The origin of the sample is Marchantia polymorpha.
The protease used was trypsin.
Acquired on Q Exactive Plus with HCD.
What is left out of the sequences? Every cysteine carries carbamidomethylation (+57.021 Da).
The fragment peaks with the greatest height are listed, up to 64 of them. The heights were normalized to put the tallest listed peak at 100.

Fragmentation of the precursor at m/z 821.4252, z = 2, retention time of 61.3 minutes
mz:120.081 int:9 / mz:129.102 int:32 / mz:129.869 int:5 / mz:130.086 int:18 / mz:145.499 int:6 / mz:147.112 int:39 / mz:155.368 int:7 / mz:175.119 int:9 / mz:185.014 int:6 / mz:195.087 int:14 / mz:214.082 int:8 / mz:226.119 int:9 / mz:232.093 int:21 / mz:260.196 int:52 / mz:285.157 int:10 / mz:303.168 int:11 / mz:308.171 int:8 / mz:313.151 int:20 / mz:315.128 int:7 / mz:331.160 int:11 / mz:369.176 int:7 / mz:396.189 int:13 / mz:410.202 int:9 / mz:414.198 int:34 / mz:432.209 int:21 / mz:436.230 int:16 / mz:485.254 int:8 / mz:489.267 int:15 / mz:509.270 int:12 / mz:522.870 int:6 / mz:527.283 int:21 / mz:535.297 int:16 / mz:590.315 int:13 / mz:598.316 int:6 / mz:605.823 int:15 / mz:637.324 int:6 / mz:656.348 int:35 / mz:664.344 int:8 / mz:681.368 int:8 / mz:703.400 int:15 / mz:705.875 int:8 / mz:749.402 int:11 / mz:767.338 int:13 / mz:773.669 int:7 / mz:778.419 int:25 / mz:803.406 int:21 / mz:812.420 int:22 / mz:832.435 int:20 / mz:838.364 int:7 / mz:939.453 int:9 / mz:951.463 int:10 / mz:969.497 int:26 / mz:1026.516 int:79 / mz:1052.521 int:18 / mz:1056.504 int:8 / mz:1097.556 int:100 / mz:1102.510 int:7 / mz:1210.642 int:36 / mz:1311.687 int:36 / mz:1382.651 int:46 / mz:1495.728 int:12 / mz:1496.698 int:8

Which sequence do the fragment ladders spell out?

With a charge of 2+, the precursor at m/z 821.4252 amounts to 1640.836 Da as a neutral molecule.

y ions read from the C-terminal end; the starting point is water plus a proton (19.018):
y1 147.112: +128.094 = K
y2 260.196: +113.084 = L/I
y? 489.267: +229.071 = possibly D + N
y? 590.315: +101.048 = T
y? 703.400: +113.085 = L/I
y? 832.435: +129.035 = E
y? 969.497: +137.062 = H
y? 1026.516: +57.019 = G
y? 1097.556: +71.040 = A
y? 1210.642: +113.086 = L/I
y? 1311.687: +101.045 = T
Step from the final y ion to the whole peptide (MH+): 330.16 = a gap (residues unknown)

The b series is read from the N-terminus and starts from a proton (1.007):
b? 232.093: +231.086 = possibly A + C(+57.02)
b? 331.160: +99.067 = V
b? 432.209: +101.049 = T
b? 939.453: +507.244 = a gap (residues unknown)
b? 1052.521: +113.068 = L/I
b? 1382.651: +330.130 = a gap (residues unknown)
b? 1495.728: +113.077 = L/I
Between the last b ion and the whole peptide (MH+ - H2O): 128.10 = K

Partial sequence: {231.086}VTLAGHELT{229.071}LK. Any L could be I.

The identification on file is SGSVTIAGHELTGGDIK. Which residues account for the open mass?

SGS weighs 231.086, for the gap of 231.086.
GGD weighs 229.070, for the gap of 229.071.
Calculated mass 1640.837 Da; observed 1640.836 Da.

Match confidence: 99%
What each peak is:
147.112,y1
260.196,y2
489.267,y5
590.315,y6
703.400,y7
832.435,y8
969.497,y9
485.254,y9^2
1026.516,y10
1097.556,y11
1210.642,y12
605.823,y12^2
1311.687,y13
656.348,y13^2
705.875,y14^2
749.402,y15^2
232.093,b3
331.160,b4
432.209,b5
939.453,b10
1052.521,b11
1382.651,b15
1495.728,b16
129.102,y1-H2O
130.086,y1-NH3
214.082,b3-H2O
313.151,b4-H2O
414.198,b5-H2O
527.283,b6-H2O
598.316,b7-H2O
303.168,a4
812.420,parent-H2O^2
195.087,GH internal